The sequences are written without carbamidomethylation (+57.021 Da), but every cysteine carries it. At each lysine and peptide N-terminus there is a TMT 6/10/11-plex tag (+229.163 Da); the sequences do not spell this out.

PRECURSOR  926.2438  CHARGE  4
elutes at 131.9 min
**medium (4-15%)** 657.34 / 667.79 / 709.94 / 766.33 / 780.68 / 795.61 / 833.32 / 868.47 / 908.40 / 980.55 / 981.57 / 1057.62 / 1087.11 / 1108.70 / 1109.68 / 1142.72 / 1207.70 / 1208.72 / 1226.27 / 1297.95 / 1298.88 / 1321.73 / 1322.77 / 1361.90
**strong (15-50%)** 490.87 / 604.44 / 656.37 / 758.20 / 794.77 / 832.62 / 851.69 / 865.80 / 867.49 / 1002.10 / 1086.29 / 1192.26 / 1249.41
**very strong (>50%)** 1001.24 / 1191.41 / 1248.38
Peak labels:
mz,ion
1001.24,y16²⁺
667.79,y16³⁺
1057.62,y17²⁺ +I
1086.29,y18²⁺ +G
1142.72,y19²⁺ +L
1191.41,y20²⁺ +P
794.77,y20³⁺
1248.38,y21²⁺ +N
832.62,y21³⁺
1297.95,y22²⁺ +V
865.80,y22³⁺
1361.90,y23²⁺ +Q
908.40,y23³⁺
656.37,b4
867.49,b6 +PN
980.55,b7 +I
490.87,b7²⁺
1108.70,b8 +Q
1207.70,b9 +V
604.44,b9²⁺
1321.73,b10 +N
709.94,b11²⁺ +P
851.69,b14²⁺ +LGI
657.34,b4 M+1
868.47,b6 M+1
981.57,b7 M+1
1109.68,b8 M+1
1208.72,b9 M+1
1322.77,b10 M+1
Putative IDs:
#1 APEEPNIQVNPLGIPVNSKEPEEVATCVGR: high
Formula: C155[13C]8H267N41[15N]2O52S; Calculated monoisotopic mass: 3700.9500 Da; Explained intensity: 81%; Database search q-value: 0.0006; Species: Homo sapiens

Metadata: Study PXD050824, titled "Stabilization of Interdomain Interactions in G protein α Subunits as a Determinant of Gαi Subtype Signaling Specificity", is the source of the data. Organism of origin: Homo sapiens. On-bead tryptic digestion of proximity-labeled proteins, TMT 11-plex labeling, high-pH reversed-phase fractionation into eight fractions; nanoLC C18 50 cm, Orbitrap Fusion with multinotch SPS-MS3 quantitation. The proteins were cleaved with trypsin. Instrument: Orbitrap Fusion (fragmentation by CID). The fragment scans are low resolution (about ±0.5 m/z).